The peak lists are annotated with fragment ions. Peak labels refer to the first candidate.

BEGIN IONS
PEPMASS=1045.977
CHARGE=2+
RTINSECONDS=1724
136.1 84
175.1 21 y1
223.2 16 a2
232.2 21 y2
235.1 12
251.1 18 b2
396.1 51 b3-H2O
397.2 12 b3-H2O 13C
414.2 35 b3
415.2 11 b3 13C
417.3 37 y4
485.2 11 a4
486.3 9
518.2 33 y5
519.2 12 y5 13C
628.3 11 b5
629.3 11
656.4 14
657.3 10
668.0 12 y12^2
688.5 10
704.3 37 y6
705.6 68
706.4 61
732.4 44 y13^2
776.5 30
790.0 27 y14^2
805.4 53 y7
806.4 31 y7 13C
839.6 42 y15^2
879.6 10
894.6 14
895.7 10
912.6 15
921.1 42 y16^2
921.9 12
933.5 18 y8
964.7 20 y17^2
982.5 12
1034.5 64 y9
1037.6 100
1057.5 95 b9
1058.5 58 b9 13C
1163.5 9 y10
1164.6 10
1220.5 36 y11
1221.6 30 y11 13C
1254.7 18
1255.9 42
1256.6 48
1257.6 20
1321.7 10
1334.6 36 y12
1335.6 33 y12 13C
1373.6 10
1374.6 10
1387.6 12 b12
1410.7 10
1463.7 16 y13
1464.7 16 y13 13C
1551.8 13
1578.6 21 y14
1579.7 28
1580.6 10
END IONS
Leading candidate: YSYVDENGETKTWTGQGR
Assignment confidence: confident, 99%
PTMs: none; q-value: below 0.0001; Neutral mass: 2089.939 Da

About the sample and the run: Enzymatic digestion was performed using trypsin. MS/MS on Orbitrap Fusion, fragmentation by HCD. MS2 resolution: low (0.5 m/z tolerance).